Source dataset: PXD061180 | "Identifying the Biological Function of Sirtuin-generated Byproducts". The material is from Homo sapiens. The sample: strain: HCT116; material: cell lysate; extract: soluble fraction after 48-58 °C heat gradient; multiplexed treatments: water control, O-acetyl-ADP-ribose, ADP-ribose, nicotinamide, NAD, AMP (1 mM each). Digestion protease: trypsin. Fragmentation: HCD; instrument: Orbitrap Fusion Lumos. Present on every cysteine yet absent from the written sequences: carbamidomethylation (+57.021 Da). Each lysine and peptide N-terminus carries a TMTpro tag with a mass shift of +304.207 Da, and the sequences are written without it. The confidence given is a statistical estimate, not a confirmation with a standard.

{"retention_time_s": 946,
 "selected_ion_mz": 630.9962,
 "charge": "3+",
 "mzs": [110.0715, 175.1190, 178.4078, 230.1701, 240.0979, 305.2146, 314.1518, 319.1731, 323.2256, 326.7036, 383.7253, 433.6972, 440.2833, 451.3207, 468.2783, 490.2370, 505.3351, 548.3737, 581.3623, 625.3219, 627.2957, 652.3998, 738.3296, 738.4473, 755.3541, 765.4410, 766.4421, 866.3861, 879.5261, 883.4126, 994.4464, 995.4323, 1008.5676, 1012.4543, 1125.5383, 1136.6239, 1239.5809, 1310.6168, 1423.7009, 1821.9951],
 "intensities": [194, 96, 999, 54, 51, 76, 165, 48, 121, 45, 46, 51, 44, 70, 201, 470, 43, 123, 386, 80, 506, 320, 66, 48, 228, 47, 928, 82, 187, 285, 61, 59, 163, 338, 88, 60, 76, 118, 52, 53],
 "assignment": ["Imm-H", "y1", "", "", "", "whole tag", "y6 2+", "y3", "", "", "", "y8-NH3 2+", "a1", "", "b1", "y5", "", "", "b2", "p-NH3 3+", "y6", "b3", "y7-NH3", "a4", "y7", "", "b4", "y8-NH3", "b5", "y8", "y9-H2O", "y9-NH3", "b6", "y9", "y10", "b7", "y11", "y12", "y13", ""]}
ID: YLANIEQQHGNSGR (secure, 99%)
Molecular formula: C74[13C]7H128N24[15N]2O26
Monoisotopic mass: 1889.9669 Da
Mass error: -0.0 ppm
Bonds covered: 11 of 13
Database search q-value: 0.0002
Protein: Nuclear pore complex protein Nup50 (NUP50, Q9UKX7)
Precursor neutral mass: 1889.967 Da
Order not shown by the fragments: G10-N11, S12-G13